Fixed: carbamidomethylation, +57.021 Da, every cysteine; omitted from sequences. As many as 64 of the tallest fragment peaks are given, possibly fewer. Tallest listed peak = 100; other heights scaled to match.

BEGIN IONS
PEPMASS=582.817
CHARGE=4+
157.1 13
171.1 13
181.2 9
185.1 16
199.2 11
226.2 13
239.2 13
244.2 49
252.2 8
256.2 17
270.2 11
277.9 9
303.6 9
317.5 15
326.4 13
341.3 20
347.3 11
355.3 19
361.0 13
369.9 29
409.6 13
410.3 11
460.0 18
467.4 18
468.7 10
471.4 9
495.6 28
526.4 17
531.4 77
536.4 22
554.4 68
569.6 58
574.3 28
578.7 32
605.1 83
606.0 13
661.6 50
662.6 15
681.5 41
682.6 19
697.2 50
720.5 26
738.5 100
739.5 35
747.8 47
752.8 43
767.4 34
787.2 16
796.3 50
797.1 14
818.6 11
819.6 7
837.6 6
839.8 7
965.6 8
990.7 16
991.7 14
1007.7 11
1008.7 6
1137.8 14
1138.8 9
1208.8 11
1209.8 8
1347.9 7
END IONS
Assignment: VRPNSPSPTALAFGDHPIVQPK
Confidence: 99%
Modifications: none
Chemical formula: C105H166N30O30
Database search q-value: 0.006
Protein match: Serine/threonine-protein kinase tousled-like 1 (TLK1, Q9UKI8)
Location: 184-205
Species: Homo sapiens
Neutral mass: 2327.239 Da
Termini: one end was not made by the enzyme
Residues the ladder does not order: V1-R2, P3-S5, G14-D15, P17-I18, V19-Q20, P21-K22
Assignments:
- y2-H2O, 226.2
- b2-NH3, 239.2
- y2, 244.2
- b2, 256.2
- b5++, 277.9
- b6++, 326.4
- y6++, 341.3
- y3-NH3, 355.3
- b7++, 369.9
- b4 or y8++, 467.4
- b9++, 468.7
- y4, 471.4
- a5, 526.4
- y15+++, 531.4
- b5-H2O, 536.4
- b5, 554.4
- y10++, 569.6
- parent-H2O++++, 578.7
- y11++, 605.1
- y12++, 661.6
- y6, 681.5
- y6 13C, 682.6
- y13++, 697.2
- b7-H2O, 720.5
- b7, 738.5
- b7 13C, 739.5
- y14++, 747.8
- y15-H2O++, 787.2
- y15++, 796.3
- y7, 818.6
- y7 13C, 819.6
- y16++, 839.8
- y9, 990.7
- b10, 1007.7
- b10 13C, 1008.7
- y10, 1137.8
- y10 13C, 1138.8
- y11, 1208.8
- y11 13C, 1209.8

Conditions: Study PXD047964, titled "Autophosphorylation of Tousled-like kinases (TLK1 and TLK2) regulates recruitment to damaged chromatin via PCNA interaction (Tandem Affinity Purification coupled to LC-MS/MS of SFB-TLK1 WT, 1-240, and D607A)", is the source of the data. Sample: Homo sapiens. The sample: strain: HEK293T; material: cells; treatment: tandem affinity purification with SFB-TLK1 bait; extract: streptavidin and S-protein affinity purified complexes. Enzymatic digestion was performed using trypsin. The peptides were measured on Orbitrap Fusion Lumos. Fragment masses are of low resolution, good to about 0.5 m/z.